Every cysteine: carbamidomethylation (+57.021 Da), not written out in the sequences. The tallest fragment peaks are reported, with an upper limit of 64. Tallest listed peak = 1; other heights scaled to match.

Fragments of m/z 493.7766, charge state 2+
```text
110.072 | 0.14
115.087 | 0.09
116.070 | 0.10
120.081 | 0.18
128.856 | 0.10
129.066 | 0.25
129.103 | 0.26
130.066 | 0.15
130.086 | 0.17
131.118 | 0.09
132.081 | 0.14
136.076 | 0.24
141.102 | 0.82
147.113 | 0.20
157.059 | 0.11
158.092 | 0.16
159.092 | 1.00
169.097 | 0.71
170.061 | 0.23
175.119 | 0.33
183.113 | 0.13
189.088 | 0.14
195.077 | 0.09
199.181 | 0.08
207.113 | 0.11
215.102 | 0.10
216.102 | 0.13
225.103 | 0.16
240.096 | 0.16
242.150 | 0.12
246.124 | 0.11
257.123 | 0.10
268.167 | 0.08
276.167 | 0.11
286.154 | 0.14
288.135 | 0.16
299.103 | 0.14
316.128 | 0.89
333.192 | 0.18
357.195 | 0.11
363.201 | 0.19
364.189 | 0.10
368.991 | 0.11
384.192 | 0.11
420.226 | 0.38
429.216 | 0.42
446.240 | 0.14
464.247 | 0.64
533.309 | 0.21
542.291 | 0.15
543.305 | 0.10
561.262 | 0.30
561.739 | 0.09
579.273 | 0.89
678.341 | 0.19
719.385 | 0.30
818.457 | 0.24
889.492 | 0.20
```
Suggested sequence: PAVWLSWK
Match probability: 0.99
PTMs: none | Monoisotopic mass: 985.5385 Da | Precursor error: +0.1 ppm | Intensity explained: 35% | Cleavages seen: 7 of 7 | Organism: Homo sapiens | Stretches of unproven order: none
Interpreted peaks:
| m/z | ion |
|---|---|
| 129.103 | y1-H2O |
| 130.086 | y1-NH3 |
| 141.102 | a2 |
| 147.113 | y1 |
| 159.092 | immonium W |
| 169.097 | b2 |
| 268.167 | b3 |
| 333.192 | y2 |
| 420.226 | y3 |
| 533.309 | y4 |
| 719.385 | y5 |
| 818.457 | y6 |
| 889.492 | y7 |

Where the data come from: The biological material was derived from Homo sapiens. Sample conditions: material: urine; method: Orbitrap Exploris 480, FAIMS 3 compensation voltages, 180 min gradient. Protease for the digest: trypsin. Fragmented using HCD.